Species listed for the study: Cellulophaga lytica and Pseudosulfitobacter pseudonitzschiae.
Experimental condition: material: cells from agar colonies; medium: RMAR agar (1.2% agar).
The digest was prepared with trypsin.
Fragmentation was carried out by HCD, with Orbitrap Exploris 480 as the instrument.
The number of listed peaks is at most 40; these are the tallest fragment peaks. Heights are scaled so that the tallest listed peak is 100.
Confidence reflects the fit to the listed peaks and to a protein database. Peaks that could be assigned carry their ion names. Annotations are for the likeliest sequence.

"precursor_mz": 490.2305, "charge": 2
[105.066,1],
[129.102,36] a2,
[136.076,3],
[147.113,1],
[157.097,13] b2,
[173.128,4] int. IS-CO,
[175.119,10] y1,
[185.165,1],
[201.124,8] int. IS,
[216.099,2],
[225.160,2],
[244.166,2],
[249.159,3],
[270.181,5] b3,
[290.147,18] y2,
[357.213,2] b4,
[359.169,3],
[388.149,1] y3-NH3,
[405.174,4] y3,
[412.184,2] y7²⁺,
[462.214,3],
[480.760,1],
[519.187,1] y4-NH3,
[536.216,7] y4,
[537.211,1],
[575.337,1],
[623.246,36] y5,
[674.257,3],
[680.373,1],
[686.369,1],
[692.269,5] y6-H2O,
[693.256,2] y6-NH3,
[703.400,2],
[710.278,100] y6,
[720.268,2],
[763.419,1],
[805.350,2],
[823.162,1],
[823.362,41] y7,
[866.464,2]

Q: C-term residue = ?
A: Arginine [R].

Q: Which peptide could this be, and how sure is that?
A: GVISSMDDR (99%)